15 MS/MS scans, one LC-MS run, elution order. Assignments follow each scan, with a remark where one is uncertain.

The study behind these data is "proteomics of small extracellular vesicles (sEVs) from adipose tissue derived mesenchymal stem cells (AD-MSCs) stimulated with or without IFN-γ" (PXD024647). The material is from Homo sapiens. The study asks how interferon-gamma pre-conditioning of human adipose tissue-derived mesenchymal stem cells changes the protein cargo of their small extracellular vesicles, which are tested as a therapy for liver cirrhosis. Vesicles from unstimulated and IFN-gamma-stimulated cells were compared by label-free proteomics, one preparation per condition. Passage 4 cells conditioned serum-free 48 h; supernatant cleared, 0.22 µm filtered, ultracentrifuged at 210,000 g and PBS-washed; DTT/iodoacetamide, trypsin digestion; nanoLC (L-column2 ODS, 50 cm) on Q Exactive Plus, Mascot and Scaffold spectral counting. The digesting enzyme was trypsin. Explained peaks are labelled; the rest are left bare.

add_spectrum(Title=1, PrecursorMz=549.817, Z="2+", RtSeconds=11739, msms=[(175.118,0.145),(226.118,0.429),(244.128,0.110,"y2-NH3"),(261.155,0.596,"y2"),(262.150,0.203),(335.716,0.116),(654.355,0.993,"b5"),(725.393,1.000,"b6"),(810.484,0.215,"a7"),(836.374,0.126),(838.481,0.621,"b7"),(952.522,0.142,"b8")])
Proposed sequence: (fo)-RQIIDAINK (prob. 80%); alternatively something unlisted (prob. 20%)

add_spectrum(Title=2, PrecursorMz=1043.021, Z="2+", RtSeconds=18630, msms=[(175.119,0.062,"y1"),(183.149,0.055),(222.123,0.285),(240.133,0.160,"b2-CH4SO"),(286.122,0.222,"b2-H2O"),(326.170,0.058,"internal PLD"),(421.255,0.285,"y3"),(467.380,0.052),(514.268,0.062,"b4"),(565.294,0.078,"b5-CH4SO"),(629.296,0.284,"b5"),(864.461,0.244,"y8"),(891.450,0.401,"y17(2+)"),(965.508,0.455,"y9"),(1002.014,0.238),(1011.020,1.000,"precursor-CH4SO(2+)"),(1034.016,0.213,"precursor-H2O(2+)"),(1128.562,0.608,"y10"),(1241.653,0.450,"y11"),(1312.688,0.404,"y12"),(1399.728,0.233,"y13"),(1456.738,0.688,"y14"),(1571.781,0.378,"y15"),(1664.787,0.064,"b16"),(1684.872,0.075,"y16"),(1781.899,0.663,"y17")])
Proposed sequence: (fo)-M(ox)KPLDGSALYTGSALDFVR (prob. 85%); alternatively something unlisted (prob. 15%)

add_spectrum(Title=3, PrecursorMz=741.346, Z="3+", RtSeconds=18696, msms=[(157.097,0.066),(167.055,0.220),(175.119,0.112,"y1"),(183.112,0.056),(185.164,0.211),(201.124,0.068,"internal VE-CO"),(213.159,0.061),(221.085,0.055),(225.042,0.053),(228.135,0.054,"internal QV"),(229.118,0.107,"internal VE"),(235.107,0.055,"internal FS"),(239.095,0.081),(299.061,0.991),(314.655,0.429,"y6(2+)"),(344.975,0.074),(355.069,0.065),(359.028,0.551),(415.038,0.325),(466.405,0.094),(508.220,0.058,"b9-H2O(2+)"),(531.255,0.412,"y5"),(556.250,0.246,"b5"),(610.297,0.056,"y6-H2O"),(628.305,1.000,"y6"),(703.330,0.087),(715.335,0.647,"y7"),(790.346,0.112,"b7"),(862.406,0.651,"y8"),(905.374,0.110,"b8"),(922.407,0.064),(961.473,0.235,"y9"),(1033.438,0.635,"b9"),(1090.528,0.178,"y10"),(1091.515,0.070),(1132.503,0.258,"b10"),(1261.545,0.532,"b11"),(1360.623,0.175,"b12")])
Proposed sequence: (fo)-YGGLHFSDQVEVFSPPGSDR (prob. 75%); alternatively something unlisted (prob. 25%)

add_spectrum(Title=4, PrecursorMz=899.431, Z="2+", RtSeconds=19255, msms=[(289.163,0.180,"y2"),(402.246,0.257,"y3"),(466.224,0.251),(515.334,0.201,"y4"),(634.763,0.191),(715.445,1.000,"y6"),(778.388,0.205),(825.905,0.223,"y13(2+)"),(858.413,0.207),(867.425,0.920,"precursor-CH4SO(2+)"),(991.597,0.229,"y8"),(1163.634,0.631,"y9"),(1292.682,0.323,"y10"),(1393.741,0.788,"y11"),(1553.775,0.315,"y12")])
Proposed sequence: M(ox)PC(cam)TED(cam)YLSLILNR (prob. 65%); alternatively MP(ox)C(cam)TED(cam)YLSLILNR (prob. 5%); alternatively something unlisted (prob. 30%)
Localization is not certain.

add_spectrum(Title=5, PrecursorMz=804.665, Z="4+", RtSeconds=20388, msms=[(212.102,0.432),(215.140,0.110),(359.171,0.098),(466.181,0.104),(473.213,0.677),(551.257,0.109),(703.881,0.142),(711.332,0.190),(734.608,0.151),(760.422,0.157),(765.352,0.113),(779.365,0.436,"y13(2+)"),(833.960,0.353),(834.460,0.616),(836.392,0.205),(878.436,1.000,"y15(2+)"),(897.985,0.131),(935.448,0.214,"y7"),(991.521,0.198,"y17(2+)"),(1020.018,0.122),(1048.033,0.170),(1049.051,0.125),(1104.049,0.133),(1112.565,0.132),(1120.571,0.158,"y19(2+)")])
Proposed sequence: SETKESIVTEELIVVTSYTLGQC(cam)RQSEK as its M+1 isotope (prob. 60%); alternatively something unlisted (prob. 40%)

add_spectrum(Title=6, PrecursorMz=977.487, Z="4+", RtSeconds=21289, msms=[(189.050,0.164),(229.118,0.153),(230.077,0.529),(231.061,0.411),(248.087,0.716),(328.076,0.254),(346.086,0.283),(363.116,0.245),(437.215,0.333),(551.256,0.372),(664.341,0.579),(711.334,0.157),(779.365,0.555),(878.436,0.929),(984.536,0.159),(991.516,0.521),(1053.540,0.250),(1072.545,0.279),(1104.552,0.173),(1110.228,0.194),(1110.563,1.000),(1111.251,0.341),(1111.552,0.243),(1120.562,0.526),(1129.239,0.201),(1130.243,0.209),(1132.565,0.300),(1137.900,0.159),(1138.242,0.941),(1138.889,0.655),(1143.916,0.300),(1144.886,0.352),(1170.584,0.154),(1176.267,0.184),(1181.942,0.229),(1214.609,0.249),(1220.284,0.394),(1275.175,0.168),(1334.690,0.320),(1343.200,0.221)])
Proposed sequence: unknown

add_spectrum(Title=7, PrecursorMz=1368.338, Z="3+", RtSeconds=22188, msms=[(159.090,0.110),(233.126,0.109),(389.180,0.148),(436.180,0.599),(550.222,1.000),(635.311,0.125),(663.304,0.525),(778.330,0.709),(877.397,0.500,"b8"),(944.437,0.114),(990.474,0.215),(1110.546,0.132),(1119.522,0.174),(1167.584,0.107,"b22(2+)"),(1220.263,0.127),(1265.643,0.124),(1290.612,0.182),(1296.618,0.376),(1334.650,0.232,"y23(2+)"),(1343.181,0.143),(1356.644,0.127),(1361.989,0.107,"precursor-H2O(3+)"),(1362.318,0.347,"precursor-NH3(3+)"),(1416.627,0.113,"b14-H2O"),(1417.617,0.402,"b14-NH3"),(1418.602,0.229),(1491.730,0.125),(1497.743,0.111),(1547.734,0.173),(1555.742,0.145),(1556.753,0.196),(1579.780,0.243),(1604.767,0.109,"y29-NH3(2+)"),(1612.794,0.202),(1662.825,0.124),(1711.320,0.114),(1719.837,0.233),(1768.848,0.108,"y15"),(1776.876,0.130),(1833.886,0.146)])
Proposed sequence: DTNGFTIQEGSGQVFLGGRNRVC(cam)FLDDEVTVPLGTM(ox)R as its M+1 isotope (prob. 40%); alternatively DTNGFTIQEGSGQVFLGGRNRVC(cam)FLDDEVTVP(ox)LGTMR as its M+1 isotope (prob. 5%); alternatively something unlisted (prob. 55%)
Localization is not certain.

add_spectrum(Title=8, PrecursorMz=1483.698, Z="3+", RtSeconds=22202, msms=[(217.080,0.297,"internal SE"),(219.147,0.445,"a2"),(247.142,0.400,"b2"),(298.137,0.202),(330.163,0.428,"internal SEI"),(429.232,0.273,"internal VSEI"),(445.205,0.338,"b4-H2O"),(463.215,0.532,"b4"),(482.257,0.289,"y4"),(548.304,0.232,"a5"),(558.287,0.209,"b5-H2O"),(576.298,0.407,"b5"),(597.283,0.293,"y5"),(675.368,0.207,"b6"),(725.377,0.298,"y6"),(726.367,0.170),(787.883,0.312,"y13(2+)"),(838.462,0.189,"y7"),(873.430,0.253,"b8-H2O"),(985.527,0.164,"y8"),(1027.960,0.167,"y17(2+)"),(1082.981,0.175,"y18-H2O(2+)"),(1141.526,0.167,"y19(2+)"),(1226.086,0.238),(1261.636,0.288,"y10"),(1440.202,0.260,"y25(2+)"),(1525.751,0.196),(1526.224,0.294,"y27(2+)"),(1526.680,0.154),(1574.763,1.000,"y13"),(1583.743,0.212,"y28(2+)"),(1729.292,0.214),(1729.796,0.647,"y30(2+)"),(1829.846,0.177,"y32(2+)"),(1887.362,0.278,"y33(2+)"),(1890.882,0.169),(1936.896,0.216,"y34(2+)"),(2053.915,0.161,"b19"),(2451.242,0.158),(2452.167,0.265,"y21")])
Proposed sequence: FVSEIVDTVYEDGDSIQVGLVQYN(deam)SDPTDEFFLKDFSTK as its M+1 isotope (prob. 40%); alternatively FVSEIVDTVYEDGDSIQVGLVQ(deam)YNSDPTDEFFLKDFSTK as its M+1 isotope (prob. 25%); alternatively FVSEIVDTVYEDGDSIQ(deam)VGLVQYNSDPTDEFFLKDFSTK as its M+1 isotope (prob. 25%)

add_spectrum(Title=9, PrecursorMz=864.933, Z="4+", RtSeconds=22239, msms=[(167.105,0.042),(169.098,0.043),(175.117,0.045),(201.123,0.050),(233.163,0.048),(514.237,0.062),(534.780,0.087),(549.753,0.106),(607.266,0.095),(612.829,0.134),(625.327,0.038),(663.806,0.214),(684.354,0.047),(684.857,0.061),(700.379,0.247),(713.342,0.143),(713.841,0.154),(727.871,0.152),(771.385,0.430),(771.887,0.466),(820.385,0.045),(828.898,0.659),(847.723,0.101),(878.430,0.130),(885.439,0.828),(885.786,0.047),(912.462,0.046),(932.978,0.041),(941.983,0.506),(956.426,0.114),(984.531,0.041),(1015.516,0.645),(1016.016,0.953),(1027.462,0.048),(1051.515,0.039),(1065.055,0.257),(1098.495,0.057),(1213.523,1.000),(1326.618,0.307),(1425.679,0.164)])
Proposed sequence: no confident match

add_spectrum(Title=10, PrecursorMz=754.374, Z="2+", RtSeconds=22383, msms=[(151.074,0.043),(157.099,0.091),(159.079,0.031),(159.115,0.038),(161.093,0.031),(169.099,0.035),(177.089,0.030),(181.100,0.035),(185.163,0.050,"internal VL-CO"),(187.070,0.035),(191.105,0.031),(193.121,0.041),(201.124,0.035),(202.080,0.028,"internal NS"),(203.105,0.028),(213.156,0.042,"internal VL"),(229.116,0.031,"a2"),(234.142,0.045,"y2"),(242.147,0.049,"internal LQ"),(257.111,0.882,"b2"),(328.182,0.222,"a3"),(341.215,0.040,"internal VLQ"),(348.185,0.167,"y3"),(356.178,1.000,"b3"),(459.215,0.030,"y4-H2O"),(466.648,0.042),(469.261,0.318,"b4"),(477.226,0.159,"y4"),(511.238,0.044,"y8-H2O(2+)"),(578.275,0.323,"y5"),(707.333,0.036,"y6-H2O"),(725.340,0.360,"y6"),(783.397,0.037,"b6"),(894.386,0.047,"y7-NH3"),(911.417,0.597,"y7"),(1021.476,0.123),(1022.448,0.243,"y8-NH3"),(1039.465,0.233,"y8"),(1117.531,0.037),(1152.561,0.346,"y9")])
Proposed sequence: (fo)-EVVLQWFTENSK (prob. 90%)

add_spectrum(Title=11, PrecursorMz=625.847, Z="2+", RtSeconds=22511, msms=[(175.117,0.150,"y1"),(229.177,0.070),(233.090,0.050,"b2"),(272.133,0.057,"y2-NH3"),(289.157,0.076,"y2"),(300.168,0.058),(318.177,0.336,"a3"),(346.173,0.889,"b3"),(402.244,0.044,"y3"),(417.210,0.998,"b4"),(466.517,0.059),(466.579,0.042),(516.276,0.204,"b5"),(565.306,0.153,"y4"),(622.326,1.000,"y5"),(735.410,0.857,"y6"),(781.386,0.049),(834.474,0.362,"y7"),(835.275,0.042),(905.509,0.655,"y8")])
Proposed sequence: (fo)-FGIAVLGYLNR (prob. 90%)

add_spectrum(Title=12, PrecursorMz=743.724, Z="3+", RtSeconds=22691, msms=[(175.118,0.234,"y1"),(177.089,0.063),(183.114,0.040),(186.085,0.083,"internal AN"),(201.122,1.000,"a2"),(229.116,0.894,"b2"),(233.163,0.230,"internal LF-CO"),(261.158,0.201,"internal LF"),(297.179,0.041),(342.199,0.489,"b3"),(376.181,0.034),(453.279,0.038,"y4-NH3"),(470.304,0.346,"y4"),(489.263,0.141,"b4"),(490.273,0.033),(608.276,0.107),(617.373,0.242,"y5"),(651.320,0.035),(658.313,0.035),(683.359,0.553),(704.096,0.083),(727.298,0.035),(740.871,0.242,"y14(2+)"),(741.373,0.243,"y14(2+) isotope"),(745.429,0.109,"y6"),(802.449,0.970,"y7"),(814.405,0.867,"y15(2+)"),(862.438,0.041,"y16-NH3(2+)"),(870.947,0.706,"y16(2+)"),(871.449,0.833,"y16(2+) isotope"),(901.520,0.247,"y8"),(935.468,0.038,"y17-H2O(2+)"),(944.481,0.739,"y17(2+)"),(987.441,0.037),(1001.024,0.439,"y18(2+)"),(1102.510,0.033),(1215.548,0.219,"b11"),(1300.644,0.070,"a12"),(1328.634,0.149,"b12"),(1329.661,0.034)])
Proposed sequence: DILFLFDGSANLVGQFPVVR with a sodium ion in place of a proton (+21.982 Da); the site is not settled (prob. 90%)

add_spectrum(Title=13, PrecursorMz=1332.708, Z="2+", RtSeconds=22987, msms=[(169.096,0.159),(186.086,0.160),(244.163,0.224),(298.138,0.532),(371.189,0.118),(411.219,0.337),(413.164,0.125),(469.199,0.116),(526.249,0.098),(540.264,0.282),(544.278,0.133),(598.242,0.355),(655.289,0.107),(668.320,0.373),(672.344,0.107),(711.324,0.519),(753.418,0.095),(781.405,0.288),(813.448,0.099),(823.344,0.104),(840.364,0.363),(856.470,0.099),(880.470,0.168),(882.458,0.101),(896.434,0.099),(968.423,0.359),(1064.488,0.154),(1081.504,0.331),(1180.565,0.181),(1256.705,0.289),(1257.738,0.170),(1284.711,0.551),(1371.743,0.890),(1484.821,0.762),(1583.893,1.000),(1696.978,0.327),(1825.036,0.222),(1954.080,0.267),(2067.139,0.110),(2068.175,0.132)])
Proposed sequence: unknown

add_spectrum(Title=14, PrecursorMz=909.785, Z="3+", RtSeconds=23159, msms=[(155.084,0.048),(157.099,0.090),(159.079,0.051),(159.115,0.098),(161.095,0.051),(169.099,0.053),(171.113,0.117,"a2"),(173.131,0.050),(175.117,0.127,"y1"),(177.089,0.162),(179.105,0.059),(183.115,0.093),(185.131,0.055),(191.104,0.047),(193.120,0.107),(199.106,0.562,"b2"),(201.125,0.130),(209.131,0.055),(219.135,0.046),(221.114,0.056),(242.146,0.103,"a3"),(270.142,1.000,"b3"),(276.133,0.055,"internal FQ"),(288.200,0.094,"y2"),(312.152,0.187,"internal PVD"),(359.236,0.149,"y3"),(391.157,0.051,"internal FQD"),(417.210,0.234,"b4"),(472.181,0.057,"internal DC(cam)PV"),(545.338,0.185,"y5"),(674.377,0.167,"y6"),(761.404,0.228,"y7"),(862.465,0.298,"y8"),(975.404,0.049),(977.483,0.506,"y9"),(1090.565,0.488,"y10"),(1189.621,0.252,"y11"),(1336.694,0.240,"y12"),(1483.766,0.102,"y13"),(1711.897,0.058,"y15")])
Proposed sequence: (fo)-AVAFQDC(cam)PVDLFFVLDTSESVALR (prob. 90%)

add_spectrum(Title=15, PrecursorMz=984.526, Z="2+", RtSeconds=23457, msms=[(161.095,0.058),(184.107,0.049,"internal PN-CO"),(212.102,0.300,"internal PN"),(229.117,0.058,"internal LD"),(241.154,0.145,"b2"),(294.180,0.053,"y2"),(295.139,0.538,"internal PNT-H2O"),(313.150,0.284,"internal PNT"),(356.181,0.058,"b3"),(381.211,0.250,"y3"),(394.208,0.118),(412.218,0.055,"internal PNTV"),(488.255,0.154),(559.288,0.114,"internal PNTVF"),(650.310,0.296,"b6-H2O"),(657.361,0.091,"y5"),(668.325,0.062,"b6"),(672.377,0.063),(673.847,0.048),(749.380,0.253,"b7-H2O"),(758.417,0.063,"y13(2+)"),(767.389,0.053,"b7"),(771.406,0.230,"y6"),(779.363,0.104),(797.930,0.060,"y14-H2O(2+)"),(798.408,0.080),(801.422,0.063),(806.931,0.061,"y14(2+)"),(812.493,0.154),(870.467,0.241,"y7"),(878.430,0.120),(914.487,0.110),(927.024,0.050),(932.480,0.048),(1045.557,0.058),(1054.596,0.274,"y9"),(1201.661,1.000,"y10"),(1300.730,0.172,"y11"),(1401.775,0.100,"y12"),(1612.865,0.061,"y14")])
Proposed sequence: (fo)-VLDPNTVFALVNYISFK (prob. 85%); alternatively something unlisted (prob. 15%)